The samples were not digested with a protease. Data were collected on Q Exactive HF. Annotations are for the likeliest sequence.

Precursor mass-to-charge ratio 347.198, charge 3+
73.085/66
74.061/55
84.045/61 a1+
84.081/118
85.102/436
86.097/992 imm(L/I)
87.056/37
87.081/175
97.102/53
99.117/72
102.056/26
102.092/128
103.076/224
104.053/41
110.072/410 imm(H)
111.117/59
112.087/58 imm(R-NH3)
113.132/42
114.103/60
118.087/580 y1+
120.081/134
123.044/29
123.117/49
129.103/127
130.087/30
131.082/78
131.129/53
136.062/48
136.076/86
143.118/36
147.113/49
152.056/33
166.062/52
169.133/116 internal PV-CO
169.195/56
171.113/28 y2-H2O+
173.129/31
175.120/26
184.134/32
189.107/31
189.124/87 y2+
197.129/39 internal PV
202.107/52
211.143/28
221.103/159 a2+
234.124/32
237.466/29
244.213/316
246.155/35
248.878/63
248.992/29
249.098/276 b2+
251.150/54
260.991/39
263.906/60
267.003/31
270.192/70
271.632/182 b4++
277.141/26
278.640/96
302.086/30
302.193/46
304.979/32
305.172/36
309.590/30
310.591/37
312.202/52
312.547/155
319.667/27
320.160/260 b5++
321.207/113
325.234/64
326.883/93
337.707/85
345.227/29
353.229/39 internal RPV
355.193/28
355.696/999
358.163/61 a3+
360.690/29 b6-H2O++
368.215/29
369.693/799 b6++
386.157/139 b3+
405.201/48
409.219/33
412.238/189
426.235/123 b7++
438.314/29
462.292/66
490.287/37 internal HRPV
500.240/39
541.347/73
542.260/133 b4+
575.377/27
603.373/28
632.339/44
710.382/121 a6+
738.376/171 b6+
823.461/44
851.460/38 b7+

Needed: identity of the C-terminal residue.
Residue: valine (V).

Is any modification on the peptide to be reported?
Reportable modification: yes; cyclisation to pyroglutamate on the N-terminus.

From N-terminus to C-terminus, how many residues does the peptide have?
The peptide has 9 residues.

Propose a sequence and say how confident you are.
(pyro)-QHHRPVIAV, 0.99

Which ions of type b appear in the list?
b2, b3, b4, b5, b6 and b7.

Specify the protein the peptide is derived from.
Nuclear factor 1 C-type (NFIC, P08651), residues 351 to 359.